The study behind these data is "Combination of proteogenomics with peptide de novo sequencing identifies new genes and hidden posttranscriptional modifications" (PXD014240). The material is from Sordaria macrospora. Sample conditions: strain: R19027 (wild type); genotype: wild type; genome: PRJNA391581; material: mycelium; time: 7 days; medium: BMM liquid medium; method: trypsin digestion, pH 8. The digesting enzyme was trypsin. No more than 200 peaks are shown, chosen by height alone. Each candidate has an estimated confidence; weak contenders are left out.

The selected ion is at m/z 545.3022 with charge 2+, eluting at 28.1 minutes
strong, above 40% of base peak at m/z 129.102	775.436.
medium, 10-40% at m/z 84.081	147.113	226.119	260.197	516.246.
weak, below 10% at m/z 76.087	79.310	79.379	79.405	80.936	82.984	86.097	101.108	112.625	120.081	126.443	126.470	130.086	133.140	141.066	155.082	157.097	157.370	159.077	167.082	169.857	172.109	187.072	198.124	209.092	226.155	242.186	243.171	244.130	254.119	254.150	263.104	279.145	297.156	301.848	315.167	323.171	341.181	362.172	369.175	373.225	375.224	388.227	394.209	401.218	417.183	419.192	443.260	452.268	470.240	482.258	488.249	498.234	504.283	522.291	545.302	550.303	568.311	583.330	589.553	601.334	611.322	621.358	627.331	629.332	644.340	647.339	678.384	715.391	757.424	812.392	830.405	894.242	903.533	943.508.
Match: ADKPGVFDLK [99%]
Modifications: none
Molecular formula: C50H80N12O15
Calculated monoisotopic mass: 1088.5866 Da
Intensity explained: 89%
Cleavages seen: 8 of 9
From protein: ACB domain-containing protein (SMACR_01001, A0A8S8ZKQ8)
Organism: Sordaria macrospora
Residues whose order the peaks leave open: A1-D2
What each peak is:
y1	147.113
y2	260.197
y3	375.224
y4	522.291
y5	621.358
y6	678.384
y7	775.436
y8	903.533
y8++	452.268
b2	187.072
b3	315.167
b6	568.311
b8	830.405
y1-H2O	129.102
y1-NH3	130.086
y2-H2O	242.186
y2-NH3	243.171
y4-H2O	504.283
y7-H2O	757.424
y8-H2O++	443.260
b3-H2O	297.156
b4-H2O	394.209
b5-H2O++	226.119
b6-H2O	550.303
b8-H2O	812.392
a2	159.077
precursor++	545.302
internal PG	155.082
internal GV	157.097
internal KP	226.155
internal DK	244.130
internal PGV	254.150
internal FD	263.104
internal DKP	341.181
internal VFD	362.172
internal PGVF	401.218
internal GVFD	419.192
internal PGVFD	516.246
internal PGVFDL	629.332
K-NH3 immonium	84.081
L/I immonium	86.097
K immonium	101.108
F immonium	120.081